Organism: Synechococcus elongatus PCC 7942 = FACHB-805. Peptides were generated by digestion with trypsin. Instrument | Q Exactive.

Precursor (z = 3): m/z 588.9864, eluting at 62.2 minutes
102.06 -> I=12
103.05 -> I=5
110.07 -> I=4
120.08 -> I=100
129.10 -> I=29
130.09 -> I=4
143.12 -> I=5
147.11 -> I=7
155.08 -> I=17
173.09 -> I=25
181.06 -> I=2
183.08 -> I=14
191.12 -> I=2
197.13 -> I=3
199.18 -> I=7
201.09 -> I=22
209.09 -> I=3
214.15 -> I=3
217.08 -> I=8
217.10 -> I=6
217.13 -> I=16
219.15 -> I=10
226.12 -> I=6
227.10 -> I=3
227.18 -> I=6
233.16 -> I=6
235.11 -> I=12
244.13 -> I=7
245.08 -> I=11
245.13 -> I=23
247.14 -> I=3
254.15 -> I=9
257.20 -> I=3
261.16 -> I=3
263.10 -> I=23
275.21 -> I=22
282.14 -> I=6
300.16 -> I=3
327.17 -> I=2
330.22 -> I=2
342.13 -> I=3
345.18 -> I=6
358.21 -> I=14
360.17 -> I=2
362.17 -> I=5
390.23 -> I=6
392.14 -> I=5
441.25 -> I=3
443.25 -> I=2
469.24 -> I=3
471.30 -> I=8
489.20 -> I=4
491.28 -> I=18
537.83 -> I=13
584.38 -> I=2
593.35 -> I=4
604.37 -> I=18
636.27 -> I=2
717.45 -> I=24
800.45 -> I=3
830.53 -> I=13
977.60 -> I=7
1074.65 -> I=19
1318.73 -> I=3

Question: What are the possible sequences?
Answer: EAVFDEPFILITDKK - 0.99

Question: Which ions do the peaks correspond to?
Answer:
  147.11 y1
  275.21 y2
  390.23 y3
  491.28 y4
  604.37 y5
  717.45 y6
  830.53 y7
  977.60 y8
  1074.65 y9
  537.83 y9^2+
  1318.73 y11
  201.09 b2
  300.16 b3
  129.10 y1-18
  130.09 y1-17
  257.20 y2-18
  593.35 y10-18^2+
  183.08 b2-18
  282.14 b3-18
  102.06 a1
  173.09 a2
  199.18 int(IL-28)
  209.09 int(EP-18)
  217.08 int(TD)
  217.13 int(PF-28)
  219.15 int(VF-28)
  227.10 int(EP)
  227.18 int(IL)
  233.16 int(FI-28)
  235.11 int(FD-28)
  244.13 int(DK)
  245.08 int(DE)
  245.13 int(PF)
  247.14 int(VF)
  261.16 int(FI)
  263.10 int(FD)
  327.17 int(TDK-18)
  342.13 int(DEP)
  345.18 int(TDK)
  358.21 int(PFI)
  362.17 int(VFD)
  392.14 int(FDE)
  443.25 int(LITD)
  471.30 int(PFIL)
  489.20 int(FDEP)
  584.38 int(PFILI)
  120.08 imm. F

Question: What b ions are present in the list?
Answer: b2 and b3.

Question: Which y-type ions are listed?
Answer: y1, y2, y3, y4, y5, y6, y7, y8, y9 and y11.

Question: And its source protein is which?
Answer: Chaperonin GroEL (groEL, P22879), residues 211 to 225; number of other genes with the same peptide: 1.